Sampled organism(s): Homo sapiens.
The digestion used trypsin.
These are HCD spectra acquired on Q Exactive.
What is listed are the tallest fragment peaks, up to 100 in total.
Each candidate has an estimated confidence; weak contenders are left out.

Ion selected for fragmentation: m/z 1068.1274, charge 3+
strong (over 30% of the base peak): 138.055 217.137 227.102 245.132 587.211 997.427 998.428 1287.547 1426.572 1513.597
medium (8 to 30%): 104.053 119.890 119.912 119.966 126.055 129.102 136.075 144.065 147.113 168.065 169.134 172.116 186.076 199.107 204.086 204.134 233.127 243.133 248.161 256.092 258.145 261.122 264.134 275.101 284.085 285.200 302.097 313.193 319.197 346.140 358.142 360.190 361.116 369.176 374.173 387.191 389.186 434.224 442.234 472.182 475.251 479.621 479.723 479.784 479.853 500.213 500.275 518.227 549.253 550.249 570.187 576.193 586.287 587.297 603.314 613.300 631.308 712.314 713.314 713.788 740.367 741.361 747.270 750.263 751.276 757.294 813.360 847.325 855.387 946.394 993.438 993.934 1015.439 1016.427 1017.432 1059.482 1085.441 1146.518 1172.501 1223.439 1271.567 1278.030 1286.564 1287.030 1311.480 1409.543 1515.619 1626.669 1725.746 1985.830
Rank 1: MLESGLPEMNDPYVLSPEDDDDHQK(+27.99)DGK (90%)
PTMs: formylation on K25
Elemental formula: C134H204N34O53S2
Calculated mass: 3201.3754 Da
Bonds covered: 16 of 27
Protein's organism: Homo sapiens
Measured neutral mass: 3201.360 Da
Stretches of unproven order: M1-L2, S4-G5, P7-D11, P12-Y13, P17-D19, K25-D26
Annotation: {"M immonium": 104.05, "y1-H2O": 129.10, "Y immonium": 136.08, "y1": 147.11, "y2": 204.13, "a2": 217.14, "b2": 245.13, "int. SGL": 258.15, "int. PEM": 358.14, "int. PYV": 360.19, "int. MND": 361.12, "b3": 374.17, "int. PEMN": 472.18, "y4": 475.25, "b5-H2O": 500.21, "b5": 518.23, "y5-NH3": 586.29, "int. PEMND": 587.21, "y5": 603.31, "b6-H2O": 613.30, "b6": 631.31, "y12^2+": 713.79, "y6": 740.37, "y13^2+": 757.29, "y7": 855.39, "y17^2+": 993.44, "y17^2+ isotope": 993.93, "y9": 1085.44, "y22-NH3^2+": 1278.03, "y12-NH3": 1409.54, "y12": 1426.57, "y13": 1513.60, "y14": 1626.67, "y15": 1725.75}